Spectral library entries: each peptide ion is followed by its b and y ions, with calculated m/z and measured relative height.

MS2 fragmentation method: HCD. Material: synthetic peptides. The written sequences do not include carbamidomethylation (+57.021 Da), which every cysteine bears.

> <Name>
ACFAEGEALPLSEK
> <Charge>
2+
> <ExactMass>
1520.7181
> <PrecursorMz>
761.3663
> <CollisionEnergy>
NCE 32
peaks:
peak_mz 147.113; intensity 100; ion y1,
peak_mz 232.075; intensity 450; ion b2,
peak_mz 276.155; intensity 50; ion y2,
peak_mz 363.187; intensity 180; ion y3,
peak_mz 379.143; intensity 290; ion b3,
peak_mz 450.181; intensity 60; ion b4,
peak_mz 476.271; intensity 30; ion y4,
peak_mz 573.324; intensity 1000; ion y5,
peak_mz 579.223; intensity 20; ion b5,
peak_mz 686.408; intensity 140; ion y6,
peak_mz 757.445; intensity 150; ion y7,
peak_mz 765.287; intensity 20; ion b7,
peak_mz 836.324; intensity 20; ion b8,
peak_mz 886.488; intensity 50; ion y8,
peak_mz 943.509; intensity 360; ion y9,
peak_mz 1072.552; intensity 230; ion y10,
peak_mz 1143.589; intensity 200; ion y11,
peak_mz 1290.658; intensity 160; ion y12

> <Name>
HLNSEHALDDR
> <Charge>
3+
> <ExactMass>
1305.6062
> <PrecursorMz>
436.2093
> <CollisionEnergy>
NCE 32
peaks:
peak_mz 175.119; intensity 420; ion y1,
peak_mz 251.150; intensity 380; ion b2,
peak_mz 290.146; intensity 1000; ion y2,
peak_mz 359.667; intensity 630; ion b6 2+,
peak_mz 363.680; intensity 270; ion y6 2+,
peak_mz 365.193; intensity 60; ion b3,
peak_mz 395.186; intensity 150; ion b7 2+,
peak_mz 405.173; intensity 180; ion y3,
peak_mz 428.201; intensity 20; ion y7 2+,
peak_mz 451.728; intensity 20; ion b8 2+,
peak_mz 452.225; intensity 110; ion b4,
peak_mz 471.717; intensity 60; ion y8 2+,
peak_mz 509.241; intensity 70; ion b9 2+,
peak_mz 518.257; intensity 470; ion y4,
peak_mz 528.739; intensity 130; ion y9 2+,
peak_mz 566.755; intensity 20; ion b10 2+,
peak_mz 581.268; intensity 560; ion b5,
peak_mz 585.281; intensity 120; ion y10 2+,
peak_mz 589.294; intensity 830; ion y5,
peak_mz 718.327; intensity 30; ion b6,
peak_mz 726.353; intensity 190; ion y6,
peak_mz 789.364; intensity 10; ion b7,
peak_mz 855.396; intensity 40; ion y7,
peak_mz 942.428; intensity 50; ion y8,
peak_mz 1056.470; intensity 10; ion y9

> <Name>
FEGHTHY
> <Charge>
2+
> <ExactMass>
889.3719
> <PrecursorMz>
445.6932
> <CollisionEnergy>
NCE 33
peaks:
peak_mz 182.081; intensity 360; ion y1,
peak_mz 277.118; intensity 270; ion b2,
peak_mz 279.127; intensity 70; ion y4 2+,
peak_mz 307.638; intensity 170; ion y5 2+,
peak_mz 319.140; intensity 1000; ion y2,
peak_mz 372.159; intensity 100; ion y6 2+,
peak_mz 420.188; intensity 510; ion y3,
peak_mz 557.247; intensity 140; ion y4,
peak_mz 614.268; intensity 670; ion y5,
peak_mz 743.311; intensity 360; ion y6

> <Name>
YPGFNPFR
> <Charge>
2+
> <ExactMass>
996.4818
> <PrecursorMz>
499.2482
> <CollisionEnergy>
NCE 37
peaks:
peak_mz 175.119; intensity 110; ion y1,
peak_mz 261.123; intensity 40; ion b2,
peak_mz 318.145; intensity 10; ion b3,
peak_mz 417.716; intensity 330; ion y7 2+,
peak_mz 419.240; intensity 290; ion y3,
peak_mz 533.283; intensity 200; ion y4,
peak_mz 680.352; intensity 250; ion y5,
peak_mz 737.373; intensity 1000; ion y6,
peak_mz 834.426; intensity 330; ion y7

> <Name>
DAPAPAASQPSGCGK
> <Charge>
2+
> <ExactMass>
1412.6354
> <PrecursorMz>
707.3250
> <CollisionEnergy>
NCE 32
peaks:
peak_mz 147.113; intensity 20; ion y1,
peak_mz 187.071; intensity 40; ion b2,
peak_mz 204.134; intensity 20; ion y2,
peak_mz 284.124; intensity 360; ion b3,
peak_mz 355.161; intensity 130; ion b4,
peak_mz 421.186; intensity 30; ion y4,
peak_mz 523.251; intensity 20; ion b6,
peak_mz 530.248; intensity 1000; ion y11 2+,
peak_mz 565.767; intensity 80; ion y12 2+,
peak_mz 605.271; intensity 490; ion y6,
peak_mz 614.293; intensity 240; ion y13 2+,
peak_mz 733.330; intensity 20; ion y7,
peak_mz 820.362; intensity 200; ion y8,
peak_mz 891.399; intensity 220; ion y9,
peak_mz 962.436; intensity 110; ion y10,
peak_mz 1059.489; intensity 760; ion y11,
peak_mz 1130.526; intensity 80; ion y12,
peak_mz 1227.579; intensity 50; ion y13

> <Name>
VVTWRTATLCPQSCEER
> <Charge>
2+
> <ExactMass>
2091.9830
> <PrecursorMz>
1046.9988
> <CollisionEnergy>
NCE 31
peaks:
peak_mz 175.119; intensity 1000; ion y1,
peak_mz 199.144; intensity 120; ion b2,
peak_mz 300.192; intensity 90; ion b3,
peak_mz 304.162; intensity 870; ion y2,
peak_mz 433.204; intensity 110; ion y3,
peak_mz 642.372; intensity 430; ion b5,
peak_mz 905.378; intensity 850; ion y7,
peak_mz 915.505; intensity 120; ion b8,
peak_mz 1028.589; intensity 340; ion b9,
peak_mz 1065.409; intensity 660; ion y8,
peak_mz 1178.493; intensity 260; ion y9,
peak_mz 1188.619; intensity 670; ion b10,
peak_mz 1279.541; intensity 280; ion y10,
peak_mz 1350.578; intensity 300; ion y11,
peak_mz 1413.731; intensity 150; ion b12,
peak_mz 1451.625; intensity 410; ion y12

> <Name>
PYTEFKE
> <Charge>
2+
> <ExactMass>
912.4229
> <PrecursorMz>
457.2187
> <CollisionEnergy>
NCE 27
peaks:
peak_mz 148.060; intensity 250; ion y1,
peak_mz 261.123; intensity 420; ion b2,
peak_mz 276.155; intensity 220; ion y2,
peak_mz 362.171; intensity 160; ion b3,
peak_mz 423.224; intensity 360; ion y3,
peak_mz 491.214; intensity 250; ion b4,
peak_mz 638.282; intensity 110; ion b5,
peak_mz 653.314; intensity 1000; ion y5,
peak_mz 816.377; intensity 630; ion y6

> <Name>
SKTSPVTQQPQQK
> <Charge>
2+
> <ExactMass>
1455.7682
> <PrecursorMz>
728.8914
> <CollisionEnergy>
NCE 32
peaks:
peak_mz 147.113; intensity 50; ion y1,
peak_mz 216.134; intensity 550; ion b2,
peak_mz 275.171; intensity 110; ion y2,
peak_mz 317.182; intensity 210; ion b3,
peak_mz 403.230; intensity 30; ion y3,
peak_mz 404.214; intensity 290; ion b4,
peak_mz 500.283; intensity 780; ion y4,
peak_mz 527.288; intensity 210; ion y9 2+,
peak_mz 527.780; intensity 70; ion b10 2+,
peak_mz 570.804; intensity 60; ion y10 2+,
peak_mz 591.809; intensity 20; ion b11 2+,
peak_mz 600.335; intensity 100; ion b6,
peak_mz 628.341; intensity 100; ion y5,
peak_mz 655.839; intensity 20; ion b12 2+,
peak_mz 685.375; intensity 70; ion y12 2+,
peak_mz 701.383; intensity 30; ion b7,
peak_mz 756.400; intensity 110; ion y6,
peak_mz 829.441; intensity 50; ion b8,
peak_mz 857.448; intensity 330; ion y7,
peak_mz 956.516; intensity 70; ion y8,
peak_mz 957.500; intensity 220; ion b9,
peak_mz 1053.569; intensity 1000; ion y9,
peak_mz 1054.553; intensity 330; ion b10,
peak_mz 1140.601; intensity 370; ion y10,
peak_mz 1182.611; intensity 70; ion b11,
peak_mz 1241.648; intensity 460; ion y11,
peak_mz 1310.670; intensity 30; ion b12